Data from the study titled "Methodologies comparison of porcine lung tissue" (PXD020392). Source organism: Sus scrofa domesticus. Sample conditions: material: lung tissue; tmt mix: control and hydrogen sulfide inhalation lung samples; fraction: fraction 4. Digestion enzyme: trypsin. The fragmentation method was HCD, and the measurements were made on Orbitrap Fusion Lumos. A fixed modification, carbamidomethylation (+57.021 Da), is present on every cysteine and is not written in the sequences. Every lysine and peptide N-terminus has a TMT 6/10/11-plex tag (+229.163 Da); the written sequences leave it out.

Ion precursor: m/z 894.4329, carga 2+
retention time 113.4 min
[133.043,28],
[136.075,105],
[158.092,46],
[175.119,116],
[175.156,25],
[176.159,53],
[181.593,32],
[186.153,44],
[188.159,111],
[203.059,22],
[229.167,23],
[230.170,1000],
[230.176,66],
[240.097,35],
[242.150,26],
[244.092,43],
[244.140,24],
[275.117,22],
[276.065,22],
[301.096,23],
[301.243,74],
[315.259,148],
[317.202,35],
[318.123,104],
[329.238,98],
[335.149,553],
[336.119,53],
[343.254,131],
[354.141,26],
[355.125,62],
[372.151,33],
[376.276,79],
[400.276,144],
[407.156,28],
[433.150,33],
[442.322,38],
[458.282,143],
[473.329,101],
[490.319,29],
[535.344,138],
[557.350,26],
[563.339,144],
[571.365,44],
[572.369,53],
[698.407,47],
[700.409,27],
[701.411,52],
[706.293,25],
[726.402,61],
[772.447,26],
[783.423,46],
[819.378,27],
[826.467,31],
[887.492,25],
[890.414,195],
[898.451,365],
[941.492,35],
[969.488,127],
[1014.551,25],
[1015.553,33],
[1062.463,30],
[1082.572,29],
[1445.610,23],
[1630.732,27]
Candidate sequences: {"LGYYGDALQQDCR": "confident"}
Chemical formula: C74[13C]4H119N20[15N]O25S
Calculated mass: 1786.8511 Da
Bond coverage: 10 of 12
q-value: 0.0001
Order taken from the database: Q9-D11
Assigned peaks: 230.17 whole tag, 335.15 y2+, 898.45 b6+, 890.41 y7+, 315.26 a1+, 400.28 b2+, 563.34 b3+, 535.34 a3+, 343.25 b1+, 969.49 b7+, 175.12 y1+, 136.08 Y immonium, 318.12 y2-NH3+, 726.40 b4+, 336.12 int. YGD, 698.41 a4+, 783.42 b5+, 158.09 y1-NH3+, 244.09 int. QD, 941.49 a7+, 433.15 y3-NH3+, 372.15 int. QQD, 1062.46 y9+, 1082.57 b8+, 133.04 C(cam) immonium, 407.16 int. YGDA, 819.38 y6+, 242.15 int. LQ, 706.29 y5+, 1445.61 y12+, 276.07 int. DC